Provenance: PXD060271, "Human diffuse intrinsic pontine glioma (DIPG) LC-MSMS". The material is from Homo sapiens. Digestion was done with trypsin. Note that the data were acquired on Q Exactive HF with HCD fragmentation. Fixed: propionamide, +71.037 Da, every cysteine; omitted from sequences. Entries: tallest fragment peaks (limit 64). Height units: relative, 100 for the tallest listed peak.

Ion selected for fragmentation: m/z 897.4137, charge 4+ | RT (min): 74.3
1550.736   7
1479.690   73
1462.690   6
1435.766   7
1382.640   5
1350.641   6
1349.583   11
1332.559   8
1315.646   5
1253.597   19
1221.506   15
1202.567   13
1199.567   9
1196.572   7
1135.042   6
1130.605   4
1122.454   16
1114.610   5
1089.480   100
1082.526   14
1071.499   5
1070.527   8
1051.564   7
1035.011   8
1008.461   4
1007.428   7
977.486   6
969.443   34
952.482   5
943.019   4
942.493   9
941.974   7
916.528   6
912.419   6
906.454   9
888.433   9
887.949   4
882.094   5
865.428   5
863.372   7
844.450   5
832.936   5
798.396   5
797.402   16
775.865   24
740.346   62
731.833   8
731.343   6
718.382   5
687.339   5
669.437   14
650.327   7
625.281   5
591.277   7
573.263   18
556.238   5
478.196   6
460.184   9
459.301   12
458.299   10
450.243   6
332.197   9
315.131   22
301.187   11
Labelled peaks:
- 916.528: y8
- 1130.605: y10 +VD
- 1435.766: y13 +PHA
- 718.382: y13(2+)
- 832.936: y16(2+) +AAS
- 906.454: y17(2+) +M(+15.99)
- 941.974: y18(2+) +A
- 977.486: y19(2+) +A
- 1035.011: y20(2+) +D
- 1070.527: y21(2+) +A
- 1135.042: y22(2+) +E
- 1199.567: y23(2+) +E
- 625.281: b5
- 450.243: y8-17(2+)
Hits: {"CFGFVTYSNVEEADAAM(+15.99)AASPHAVDGNTVELKR": 0.90}
Share of listed intensity explained: 12%
Protein: Heterogeneous nuclear ribonucleoprotein A0 (HNRNPA0, Q13151)
Residues: 49-81
Organism: Homo sapiens
Precursor neutral mass: 3585.626 Da
Residues the ladder does not order: C1-V5, T6-V10, A18-S20, P21-A23, V24-D25, G26-R33